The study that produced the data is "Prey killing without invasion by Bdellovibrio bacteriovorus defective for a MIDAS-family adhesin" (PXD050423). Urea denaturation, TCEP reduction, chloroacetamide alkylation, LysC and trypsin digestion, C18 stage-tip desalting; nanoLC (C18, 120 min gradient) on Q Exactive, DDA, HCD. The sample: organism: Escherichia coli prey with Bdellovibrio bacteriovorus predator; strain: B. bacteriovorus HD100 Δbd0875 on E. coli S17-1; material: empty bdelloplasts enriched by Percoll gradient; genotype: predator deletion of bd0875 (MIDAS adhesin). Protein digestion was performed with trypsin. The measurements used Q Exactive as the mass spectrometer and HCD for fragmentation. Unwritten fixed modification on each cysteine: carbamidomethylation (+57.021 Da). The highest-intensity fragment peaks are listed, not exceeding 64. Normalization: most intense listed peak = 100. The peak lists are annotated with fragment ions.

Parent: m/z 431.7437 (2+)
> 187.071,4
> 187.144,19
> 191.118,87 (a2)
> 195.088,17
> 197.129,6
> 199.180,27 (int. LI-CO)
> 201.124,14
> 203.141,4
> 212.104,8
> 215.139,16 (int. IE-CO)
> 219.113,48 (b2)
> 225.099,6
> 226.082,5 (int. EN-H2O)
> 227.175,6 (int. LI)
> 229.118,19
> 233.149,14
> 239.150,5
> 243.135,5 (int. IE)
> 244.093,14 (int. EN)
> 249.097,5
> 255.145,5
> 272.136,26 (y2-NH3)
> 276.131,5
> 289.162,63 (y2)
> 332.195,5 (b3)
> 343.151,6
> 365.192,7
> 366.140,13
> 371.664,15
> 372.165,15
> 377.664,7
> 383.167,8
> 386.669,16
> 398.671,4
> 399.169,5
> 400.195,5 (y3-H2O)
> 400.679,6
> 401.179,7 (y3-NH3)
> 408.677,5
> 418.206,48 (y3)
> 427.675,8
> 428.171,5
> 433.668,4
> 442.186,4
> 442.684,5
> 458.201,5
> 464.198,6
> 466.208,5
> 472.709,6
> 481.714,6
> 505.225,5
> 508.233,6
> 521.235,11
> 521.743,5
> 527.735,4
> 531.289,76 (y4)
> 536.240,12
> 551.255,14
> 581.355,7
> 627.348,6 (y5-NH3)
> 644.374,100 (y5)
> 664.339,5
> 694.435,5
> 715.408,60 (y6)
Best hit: FALIENR
Assignment confidence: near certain, 99%
Other possibilities: none
PTMs: none; Explained intensity: 62%; Neutral mass: 861.473 Da; Residues the ladder does not order: N6-R7